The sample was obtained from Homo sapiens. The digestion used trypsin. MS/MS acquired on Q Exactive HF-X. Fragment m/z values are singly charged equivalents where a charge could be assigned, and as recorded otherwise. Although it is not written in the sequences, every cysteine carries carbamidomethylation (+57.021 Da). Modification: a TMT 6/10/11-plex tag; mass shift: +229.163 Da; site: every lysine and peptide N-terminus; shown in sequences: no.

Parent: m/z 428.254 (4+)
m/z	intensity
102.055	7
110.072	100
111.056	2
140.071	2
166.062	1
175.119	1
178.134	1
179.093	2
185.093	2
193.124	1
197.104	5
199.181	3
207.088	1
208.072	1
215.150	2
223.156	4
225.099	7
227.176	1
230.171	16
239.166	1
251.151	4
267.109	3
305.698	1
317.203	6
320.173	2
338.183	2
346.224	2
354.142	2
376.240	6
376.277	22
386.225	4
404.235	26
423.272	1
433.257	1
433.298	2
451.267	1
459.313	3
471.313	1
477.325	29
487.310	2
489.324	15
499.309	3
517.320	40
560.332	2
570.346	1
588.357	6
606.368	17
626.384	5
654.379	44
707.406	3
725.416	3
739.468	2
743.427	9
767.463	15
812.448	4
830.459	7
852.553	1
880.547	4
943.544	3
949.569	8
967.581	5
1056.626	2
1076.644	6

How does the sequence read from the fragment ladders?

Since the precursor at m/z 428.254 has charge 4+, its neutral mass is 1708.987 Da.

Take water plus a proton (19.018) as the start and read the y series from the C-terminus:
y1 376.277: +357.259 = K(+229.16)
y2 477.325: +101.048 = T
y3 606.368: +129.043 = E
y4 743.427: +137.059 = H
y5 830.459: +87.032 = S
y6 943.544: +113.085 = L/I
y7 1056.626: +113.082 = L/I
From the last y ion to the intact peptide (MH+): 653.37 = unidentified residues

b ions, from the N-terminus, starting at a proton (1.007):
b1 317.203: +316.196 = S with the terminal +229.16
b2 404.235: +87.032 = S
b3 517.320: +113.085 = L/I
b4 654.379: +137.059 = H
b5 767.463: +113.084 = L/I
b6 880.547: +113.084 = L/I
b7 967.581: +87.034 = S

The matched peptide is SSLHLLSHETK, calculated mass 1708.988 Da. Caveat: nothing in these steps tells L from I.

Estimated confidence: confident
Assignments: [(376.277, "y1"), (477.325, "y2"), (239.166, "y2^2"), (606.368, "y3"), (743.427, "y4"), (830.459, "y5"), (943.544, "y6"), (1056.626, "y7"), (317.203, "b1"), (404.235, "b2"), (517.320, "b3"), (654.379, "b4"), (767.463, "b5"), (880.547, "b6"), (967.581, "b7"), (459.313, "y2-H2O"), (588.357, "y3-H2O"), (725.416, "y4-H2O"), (812.448, "y5-H2O"), (386.225, "b2-H2O"), (499.309, "b3-H2O"), (949.569, "b7-H2O"), (376.240, "a2"), (489.324, "a3"), (626.384, "a4"), (739.468, "a5"), (852.553, "a6"), (197.104, "int(SH-CO)"), (199.181, "int(LL-CO)"), (207.088, "int(SH-H2O)"), (223.156, "int(LH-CO)"), (225.099, "int(SH)"), (227.176, "int(LL)"), (251.151, "int(LH)"), (267.109, "int(HE)"), (320.173, "int(SLH-H2O)"), (338.183, "int(SLH)"), (354.142, "int(SHE)"), (451.267, "int(SLHL)"), (102.055, "Imm-E"), (110.072, "Imm-H"), (230.171, "intact tag")]